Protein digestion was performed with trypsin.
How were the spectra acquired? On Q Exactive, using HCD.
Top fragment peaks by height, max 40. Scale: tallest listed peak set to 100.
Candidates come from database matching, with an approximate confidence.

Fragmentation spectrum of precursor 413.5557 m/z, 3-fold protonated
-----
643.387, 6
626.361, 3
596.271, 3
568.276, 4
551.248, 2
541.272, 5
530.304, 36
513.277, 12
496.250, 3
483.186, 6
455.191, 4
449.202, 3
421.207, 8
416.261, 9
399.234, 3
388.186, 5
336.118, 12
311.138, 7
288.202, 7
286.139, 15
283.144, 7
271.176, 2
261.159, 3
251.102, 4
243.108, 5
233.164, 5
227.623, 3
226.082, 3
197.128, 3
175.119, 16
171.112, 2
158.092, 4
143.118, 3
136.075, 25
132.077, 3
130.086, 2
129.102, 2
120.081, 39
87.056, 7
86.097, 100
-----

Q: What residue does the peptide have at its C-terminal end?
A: That is arginine (R).

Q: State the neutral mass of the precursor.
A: The calculation (m/z − 1.00728) × 3 returns 1237.645 Da.

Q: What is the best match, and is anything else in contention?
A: IGDYFINQLR (0.99)

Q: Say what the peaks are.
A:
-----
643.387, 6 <y5>
626.361, 3 <y5-NH3>
596.271, 3 <b5>
568.276, 4 <a5>
551.248, 2 <unknown>
541.272, 5 <unknown>
530.304, 36 <y4>
513.277, 12 <y4-NH3>
496.250, 3 <unknown>
483.186, 6 <int GDYF>
455.191, 4 <unknown>
449.202, 3 <b4>
421.207, 8 <a4>
416.261, 9 <y3>
399.234, 3 <y3-NH3>
388.186, 5 <unknown>
336.118, 12 <int GDY>
311.138, 7 <int YF>
288.202, 7 <y2>
286.139, 15 <b3>
283.144, 7 <int YF-CO>
271.176, 2 <y2-NH3>
261.159, 3 <int FI>
251.102, 4 <unknown>
243.108, 5 <int NQ>
233.164, 5 <int FI-CO>
227.623, 3 <unknown>
226.082, 3 <unknown>
197.128, 3 <unknown>
175.119, 16 <y1>
171.112, 2 <b2>
158.092, 4 <y1-NH3>
143.118, 3 <a2>
136.075, 25 <Imm-Y>
132.077, 3 <unknown>
130.086, 2 <unknown>
129.102, 2 <unknown>
120.081, 39 <Imm-F>
87.056, 7 <Imm-N>
86.097, 100 <Imm-L/I>
-----

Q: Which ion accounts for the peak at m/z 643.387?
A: The peak at m/z 643.387 is the ion y5, which here means the last 5 residues (INQLR), charge 1+.

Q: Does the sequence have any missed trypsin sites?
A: None present.

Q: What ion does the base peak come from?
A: m/z 86.097 is Imm-L/I: the immonium ion of leucine or isoleucine.